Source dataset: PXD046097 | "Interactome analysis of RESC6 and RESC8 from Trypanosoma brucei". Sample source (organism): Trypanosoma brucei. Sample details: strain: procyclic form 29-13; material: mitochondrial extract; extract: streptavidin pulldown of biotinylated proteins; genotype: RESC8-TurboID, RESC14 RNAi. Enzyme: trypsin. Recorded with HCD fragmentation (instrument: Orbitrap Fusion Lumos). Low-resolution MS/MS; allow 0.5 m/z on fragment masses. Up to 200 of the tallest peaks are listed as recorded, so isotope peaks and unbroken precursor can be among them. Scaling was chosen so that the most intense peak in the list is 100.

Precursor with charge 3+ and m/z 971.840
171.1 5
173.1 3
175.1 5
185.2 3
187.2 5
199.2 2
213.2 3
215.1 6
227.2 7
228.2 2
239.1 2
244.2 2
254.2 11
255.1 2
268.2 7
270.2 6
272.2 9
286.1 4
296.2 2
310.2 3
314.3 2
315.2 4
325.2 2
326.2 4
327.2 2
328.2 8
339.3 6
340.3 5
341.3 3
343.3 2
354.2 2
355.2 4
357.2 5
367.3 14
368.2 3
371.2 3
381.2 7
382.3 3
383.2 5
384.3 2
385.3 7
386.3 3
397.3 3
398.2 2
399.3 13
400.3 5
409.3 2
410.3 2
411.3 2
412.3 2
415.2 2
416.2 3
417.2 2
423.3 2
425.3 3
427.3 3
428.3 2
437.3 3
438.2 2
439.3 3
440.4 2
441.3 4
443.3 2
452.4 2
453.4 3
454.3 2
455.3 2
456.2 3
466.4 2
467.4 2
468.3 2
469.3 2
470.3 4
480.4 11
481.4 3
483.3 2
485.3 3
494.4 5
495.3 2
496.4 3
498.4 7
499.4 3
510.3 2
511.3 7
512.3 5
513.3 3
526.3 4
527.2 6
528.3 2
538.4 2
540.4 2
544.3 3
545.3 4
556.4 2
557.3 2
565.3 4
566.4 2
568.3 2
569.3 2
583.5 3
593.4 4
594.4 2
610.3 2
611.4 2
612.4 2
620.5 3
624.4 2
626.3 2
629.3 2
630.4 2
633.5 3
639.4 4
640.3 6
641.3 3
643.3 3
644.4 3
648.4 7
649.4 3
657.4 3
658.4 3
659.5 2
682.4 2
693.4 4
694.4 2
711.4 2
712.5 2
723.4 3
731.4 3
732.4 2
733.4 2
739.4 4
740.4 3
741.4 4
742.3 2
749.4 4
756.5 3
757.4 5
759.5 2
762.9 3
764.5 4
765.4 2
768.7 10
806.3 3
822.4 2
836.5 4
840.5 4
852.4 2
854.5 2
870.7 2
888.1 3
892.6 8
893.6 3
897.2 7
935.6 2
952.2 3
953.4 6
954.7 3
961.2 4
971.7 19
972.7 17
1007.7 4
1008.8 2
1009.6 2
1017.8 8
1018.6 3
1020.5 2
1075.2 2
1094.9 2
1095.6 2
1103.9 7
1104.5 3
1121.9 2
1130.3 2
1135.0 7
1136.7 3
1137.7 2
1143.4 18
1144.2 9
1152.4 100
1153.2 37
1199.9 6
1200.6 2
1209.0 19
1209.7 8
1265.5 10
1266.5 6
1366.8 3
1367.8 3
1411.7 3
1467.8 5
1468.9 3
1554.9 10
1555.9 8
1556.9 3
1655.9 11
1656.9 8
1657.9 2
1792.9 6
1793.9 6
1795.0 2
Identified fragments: 171.1 = b(2); 175.1 = y(1); 254.2 = b(3)-H2O; 272.2 = b(3); 367.3 = b(4)-H2O; 368.2 = b(4)-H2O M+1; 385.3 = b(4); 437.3 = y(3); 480.4 = b(5)-H2O; 481.4 = b(5)-H2O M+1; 498.4 = b(5); 499.4 = b(5) M+1; 565.3 = y(4); 611.4 = b(6); 693.4 = y(5); 694.4 = y(5) M+1; 764.5 = y(6); 768.7 = y(20)^3+; 892.6 = y(7); 893.6 = y(7) M+1; 1136.7 = y(9); 1137.7 = y(9) M+1; 1143.4 = y(20)-H2O^2+ or y(20)-NH3^2+; 1152.4 = y(20)^2+; 1209.0 = y(21)^2+; 1265.5 = y(10) or y(22)^2+; 1366.8 = y(11); 1367.8 = y(11) M+1; 1467.8 = y(12); 1468.9 = y(12) M+1; 1554.9 = y(13); 1555.9 = y(13) M+1; 1655.9 = y(14); 1656.9 = y(14) M+1; 1792.9 = y(15); 1793.9 = y(15) M+1
Best hit: VATILLPGDLQHTSTTEEDKAQQYVR
Assignment confidence: 0.99
Elemental formula: C126H205N35O44
Intensity explained: 36%
Cleavages seen: 17 of 25
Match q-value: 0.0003
Taxon: Trypanosoma brucei